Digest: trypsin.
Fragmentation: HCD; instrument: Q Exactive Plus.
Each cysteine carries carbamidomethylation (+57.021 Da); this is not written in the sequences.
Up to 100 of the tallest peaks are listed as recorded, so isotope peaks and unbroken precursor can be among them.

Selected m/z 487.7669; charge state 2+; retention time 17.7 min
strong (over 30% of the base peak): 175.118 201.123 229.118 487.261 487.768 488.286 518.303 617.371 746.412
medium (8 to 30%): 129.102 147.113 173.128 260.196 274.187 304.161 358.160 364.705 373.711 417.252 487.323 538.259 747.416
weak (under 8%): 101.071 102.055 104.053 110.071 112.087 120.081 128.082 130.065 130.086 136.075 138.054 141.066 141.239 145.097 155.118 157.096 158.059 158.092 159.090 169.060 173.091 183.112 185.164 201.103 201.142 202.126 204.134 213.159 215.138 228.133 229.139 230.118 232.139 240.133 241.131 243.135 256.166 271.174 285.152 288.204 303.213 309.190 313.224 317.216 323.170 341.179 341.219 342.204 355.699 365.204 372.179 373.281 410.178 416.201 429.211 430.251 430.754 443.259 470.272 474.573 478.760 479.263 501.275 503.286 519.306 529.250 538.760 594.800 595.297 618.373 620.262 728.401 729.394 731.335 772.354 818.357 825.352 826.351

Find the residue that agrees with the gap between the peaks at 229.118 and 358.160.
Difference 129.042, in line with glutamate (E) (residue mass 129.043).

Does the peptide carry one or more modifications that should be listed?
No reportable modification.

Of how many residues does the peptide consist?
Residue count: 8.

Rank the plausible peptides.
#1 DLEVTNKR [0.99]

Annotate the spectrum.
175.118: y1+; 303.213: y2+; 417.252: y3+; 518.303: y4+; 617.371: y5+; 309.190: y5++; 746.412: y6+; 373.711: y6++; 430.251: y7++; 229.118: b2+; 358.160: b3+; 158.092: y1-NH3+; 501.275: y4-NH3+; 728.401: y6-H2O+; 729.394: y6-NH3+; 364.705: y6-H2O++; 201.123: a2+; 478.760: precursor-H2O++; 487.768: precursor++; 215.138: int. LE-CO; 243.135: int. LE; 342.204: int. LEV; 443.259: int. VTNK; 102.055: imm(E); 112.087: imm(R-NH3); 202.126: a2+ 13C; 230.118: b2+ 13C; 365.204: y6-H2O++ 13C; 430.754: y7++ 13C; 479.263: precursor-H2O++ 13C; 519.306: y4+ 13C; 618.373: y5+ 13C; 747.416: y6+ 13C

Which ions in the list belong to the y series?
y1, y2, y3, y4, y5, y6 and y7.

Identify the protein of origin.
Serine aminopeptidase S33 domain-containing protein (Mp_6g09710, A0AAF6BQB5), residues 41 to 48.

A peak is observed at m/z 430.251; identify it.
The signal at m/z 430.251 is annotated y7++: the last 7 residues (LEVTNKR), charge 2+.